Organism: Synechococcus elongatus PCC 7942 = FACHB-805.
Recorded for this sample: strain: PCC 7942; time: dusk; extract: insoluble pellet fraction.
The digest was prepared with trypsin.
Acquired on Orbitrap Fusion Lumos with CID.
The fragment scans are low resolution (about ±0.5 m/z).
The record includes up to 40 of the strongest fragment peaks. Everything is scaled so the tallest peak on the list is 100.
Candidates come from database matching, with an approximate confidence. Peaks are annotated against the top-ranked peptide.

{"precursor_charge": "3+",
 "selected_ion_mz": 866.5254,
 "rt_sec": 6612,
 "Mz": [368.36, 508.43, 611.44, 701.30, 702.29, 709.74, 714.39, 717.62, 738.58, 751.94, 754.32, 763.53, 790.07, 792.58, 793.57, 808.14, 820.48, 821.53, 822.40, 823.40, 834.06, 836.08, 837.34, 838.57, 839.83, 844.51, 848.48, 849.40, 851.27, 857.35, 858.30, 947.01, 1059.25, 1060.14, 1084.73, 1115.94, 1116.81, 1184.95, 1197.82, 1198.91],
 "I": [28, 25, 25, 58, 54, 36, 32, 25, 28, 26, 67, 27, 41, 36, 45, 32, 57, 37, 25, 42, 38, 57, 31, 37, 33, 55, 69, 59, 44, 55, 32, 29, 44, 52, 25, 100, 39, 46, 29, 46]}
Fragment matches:
368.36	y3
701.30	y13^2
857.35	y16^2
1084.73	b8
1197.82	b9
754.32	b12^2
1059.25	b18^2
1115.94	b19^2
844.51	b14-18^2
Interpretation: (tmt)-QAITQLEALPLVQAIANLLHVL
Confidence in the match: uncertain